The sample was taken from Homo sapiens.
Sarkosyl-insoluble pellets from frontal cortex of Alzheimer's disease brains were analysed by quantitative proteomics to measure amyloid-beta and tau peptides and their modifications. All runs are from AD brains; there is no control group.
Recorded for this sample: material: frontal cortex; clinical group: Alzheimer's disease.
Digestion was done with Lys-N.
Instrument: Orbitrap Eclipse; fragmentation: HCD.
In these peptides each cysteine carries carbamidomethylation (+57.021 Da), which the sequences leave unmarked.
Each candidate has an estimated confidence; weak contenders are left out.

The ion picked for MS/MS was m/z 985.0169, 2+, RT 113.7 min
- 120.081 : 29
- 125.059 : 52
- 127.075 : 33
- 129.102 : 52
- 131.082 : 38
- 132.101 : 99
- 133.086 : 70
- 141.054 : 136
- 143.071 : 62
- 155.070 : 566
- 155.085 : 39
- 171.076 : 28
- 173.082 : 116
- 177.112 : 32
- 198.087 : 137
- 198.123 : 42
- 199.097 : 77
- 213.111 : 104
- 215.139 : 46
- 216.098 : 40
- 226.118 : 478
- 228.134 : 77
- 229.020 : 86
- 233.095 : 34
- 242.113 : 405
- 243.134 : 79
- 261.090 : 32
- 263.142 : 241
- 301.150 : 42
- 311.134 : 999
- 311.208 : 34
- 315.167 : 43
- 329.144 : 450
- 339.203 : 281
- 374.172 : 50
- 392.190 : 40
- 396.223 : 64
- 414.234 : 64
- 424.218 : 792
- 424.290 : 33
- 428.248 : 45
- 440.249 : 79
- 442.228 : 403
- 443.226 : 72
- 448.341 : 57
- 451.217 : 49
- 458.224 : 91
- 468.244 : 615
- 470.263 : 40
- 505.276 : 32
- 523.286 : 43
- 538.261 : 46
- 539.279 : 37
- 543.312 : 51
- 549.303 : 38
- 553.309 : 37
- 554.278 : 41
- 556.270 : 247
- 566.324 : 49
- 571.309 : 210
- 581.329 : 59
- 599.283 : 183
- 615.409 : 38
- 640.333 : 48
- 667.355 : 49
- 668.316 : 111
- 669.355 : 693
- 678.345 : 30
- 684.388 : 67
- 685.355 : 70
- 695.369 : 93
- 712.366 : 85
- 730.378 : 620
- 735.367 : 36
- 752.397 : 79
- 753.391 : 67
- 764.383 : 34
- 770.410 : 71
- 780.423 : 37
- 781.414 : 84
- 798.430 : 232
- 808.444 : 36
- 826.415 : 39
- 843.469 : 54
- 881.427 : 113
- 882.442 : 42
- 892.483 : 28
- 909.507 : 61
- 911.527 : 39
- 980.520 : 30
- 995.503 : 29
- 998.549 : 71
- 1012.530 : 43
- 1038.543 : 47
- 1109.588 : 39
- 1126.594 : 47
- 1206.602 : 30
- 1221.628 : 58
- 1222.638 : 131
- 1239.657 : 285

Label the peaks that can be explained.
y1 = 132.101; y2 = 263.142; y3 = 392.190; y4 = 505.276; y6 = 730.378; y7 = 843.469; b2 = 242.113; b3 = 329.144; b4 = 442.228; b5 = 556.270; b6 = 669.355; b7 = 770.410; b9 = 1012.530; b11 = 1239.657; y3-H2O = 374.172; y6-H2O = 712.366; b3-H2O = 311.134; b4-H2O = 424.218; b5-H2O = 538.261; b7-H2O = 752.397; b7-NH3 = 753.391; b8-H2O = 881.427; b9-NH3 = 995.503; b11-H2O = 1221.628; b11-NH3 = 1222.638; a3 = 301.150; a4 = 414.234; int(QS-H2O) = 198.087; int(PQ-CO) = 198.123; int(IT) = 215.139; int(QS) = 216.098; int(PQ) = 226.118; int(IN) = 228.134; int(EM-CO) = 233.095; int(EL) = 243.134; int(EM) = 261.090; int(SIN) = 315.167; int(LPQ) = 339.203; int(SINI) = 428.248; int(QSIN) = 443.226; int(NITE) = 458.224; int(PQLE) = 468.244; int(ELNL) = 470.263; int(PQLEM) = 599.283

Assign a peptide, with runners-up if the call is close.
(ac)-AQSINITELNLPQLEML 99%